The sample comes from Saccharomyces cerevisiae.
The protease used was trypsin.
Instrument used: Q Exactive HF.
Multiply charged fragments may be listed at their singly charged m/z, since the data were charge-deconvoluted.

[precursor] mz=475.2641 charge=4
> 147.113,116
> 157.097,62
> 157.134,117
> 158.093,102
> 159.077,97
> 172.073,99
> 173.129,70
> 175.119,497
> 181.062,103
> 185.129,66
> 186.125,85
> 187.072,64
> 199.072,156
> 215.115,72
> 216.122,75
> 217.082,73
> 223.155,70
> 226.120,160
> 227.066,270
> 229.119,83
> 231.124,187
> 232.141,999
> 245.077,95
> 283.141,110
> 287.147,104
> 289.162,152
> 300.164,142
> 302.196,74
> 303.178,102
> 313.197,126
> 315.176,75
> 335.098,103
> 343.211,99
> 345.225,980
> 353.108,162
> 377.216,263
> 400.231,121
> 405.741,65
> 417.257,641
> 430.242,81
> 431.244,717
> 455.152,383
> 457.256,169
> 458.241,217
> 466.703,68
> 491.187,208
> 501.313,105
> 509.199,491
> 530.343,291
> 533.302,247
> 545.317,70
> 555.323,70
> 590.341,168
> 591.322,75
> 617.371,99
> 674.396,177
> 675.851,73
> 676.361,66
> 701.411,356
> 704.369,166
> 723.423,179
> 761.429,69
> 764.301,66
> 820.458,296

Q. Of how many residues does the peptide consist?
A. It has 17 residues.

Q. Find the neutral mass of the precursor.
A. With 1.00728 as the proton mass, (m/z − 1.00728) × 4 = 1897.027 Da.

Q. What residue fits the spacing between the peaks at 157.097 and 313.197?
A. The peaks are 156.100 apart, matching arginine (R) with residue mass 156.101.

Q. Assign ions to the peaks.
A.
- y1 +K, 147.113
- y3 +NR, 417.257
- y4 +I, 530.343
- y5 +S, 617.371
- y6 +G, 674.396
- y7 +S, 761.429
- b2 +GV, 157.097
- b3 +R, 313.197
- b6 +PYK, 701.411
- y3-NH3, 400.231
- b7-H2O, 820.458
- b13-H2O(2+), 675.851
- int. RPYK, 545.317

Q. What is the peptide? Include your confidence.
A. GVRPYKHIDASGSINRK 0.99

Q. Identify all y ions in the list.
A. y1, y3, y4, y5, y6 and y7.

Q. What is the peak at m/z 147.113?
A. m/z 147.113: y1, the last residue (K), charge 1+.

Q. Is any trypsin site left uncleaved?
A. After K6 and R16; 2 in total.